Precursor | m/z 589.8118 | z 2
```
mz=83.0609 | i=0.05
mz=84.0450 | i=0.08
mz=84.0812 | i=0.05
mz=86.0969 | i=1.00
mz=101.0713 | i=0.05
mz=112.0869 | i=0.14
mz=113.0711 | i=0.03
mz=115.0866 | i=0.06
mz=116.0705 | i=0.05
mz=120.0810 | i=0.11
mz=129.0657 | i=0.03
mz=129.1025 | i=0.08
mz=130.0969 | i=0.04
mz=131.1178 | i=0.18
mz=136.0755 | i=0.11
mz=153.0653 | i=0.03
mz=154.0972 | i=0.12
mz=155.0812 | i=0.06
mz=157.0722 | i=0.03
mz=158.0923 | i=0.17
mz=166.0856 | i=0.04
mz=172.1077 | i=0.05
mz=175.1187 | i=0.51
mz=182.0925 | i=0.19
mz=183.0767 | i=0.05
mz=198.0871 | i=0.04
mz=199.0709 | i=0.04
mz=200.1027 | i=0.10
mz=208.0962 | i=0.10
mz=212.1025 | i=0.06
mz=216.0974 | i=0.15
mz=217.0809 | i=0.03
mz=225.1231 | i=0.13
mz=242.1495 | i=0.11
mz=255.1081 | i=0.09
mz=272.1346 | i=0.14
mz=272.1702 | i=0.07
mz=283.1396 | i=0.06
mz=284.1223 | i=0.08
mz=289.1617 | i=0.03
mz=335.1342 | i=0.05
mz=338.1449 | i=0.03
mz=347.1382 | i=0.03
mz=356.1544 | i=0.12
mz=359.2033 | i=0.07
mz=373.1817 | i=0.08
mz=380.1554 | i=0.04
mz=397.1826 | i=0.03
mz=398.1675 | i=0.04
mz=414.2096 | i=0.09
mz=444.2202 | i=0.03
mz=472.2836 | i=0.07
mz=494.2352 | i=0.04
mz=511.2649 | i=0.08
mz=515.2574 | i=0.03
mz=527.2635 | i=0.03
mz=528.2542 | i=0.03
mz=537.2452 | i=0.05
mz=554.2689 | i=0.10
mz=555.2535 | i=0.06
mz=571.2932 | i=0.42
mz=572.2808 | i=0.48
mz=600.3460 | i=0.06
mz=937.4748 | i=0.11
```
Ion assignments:
mz,ion
175.1187,y1
272.1702,y2
359.2033,y3
472.2836,y4
600.3460,y5
937.4748,y8
242.1495,b2
158.0923,y1-NH3
225.1231,b2-NH3
84.0450,imm(Q-NH3)
86.0969,imm(L/I)
101.0713,imm(Q)
112.0869,imm(R-NH3)
136.0755,imm(Y)
Peptide call: IQSSYQLSPR
Confidence: 0.99
PTMs: none
Elemental formula: C51H83N15O17
Calculated mass: 1177.6091 Da
Share of listed intensity explained: 40%
Backbone bonds with an ion: 6 of 9
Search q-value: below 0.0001
Source protein: Putative pyruvate, phosphate dikinase regulatory protein (BG04_1536, A0A0B6AGQ5)
Location: 96-105
Species: Priestia megaterium
Order not fixed by the main ion series: I1-Q2, S3-Y5

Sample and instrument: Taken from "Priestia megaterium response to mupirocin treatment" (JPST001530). This one is from Priestia megaterium NBRC 15308 = ATCC 14581. The sample: strain: NBRC 15308 (ATCC 14581). Proteins were digested with trypsin. Tandem mass spectra were obtained on Q Exactive.